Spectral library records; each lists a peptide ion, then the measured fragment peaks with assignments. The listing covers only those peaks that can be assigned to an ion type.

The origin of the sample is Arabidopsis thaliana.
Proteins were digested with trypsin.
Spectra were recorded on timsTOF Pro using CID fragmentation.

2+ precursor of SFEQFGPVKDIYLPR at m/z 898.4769
385.262	1 (y3)
548.325	1 (y4)
661.412	2 (y5)
716.911	2 (y12(2+))
717.411	3 (y12(2+)+i)
776.442	2 (y6)
1100.669	2 (y9)
1157.686	3 (y10)
1304.760	3 (y11)
1561.864	4 (y13)
1708.931	2 (y14)
1795.964	100 (prec)
Reliability: almost certain, 99%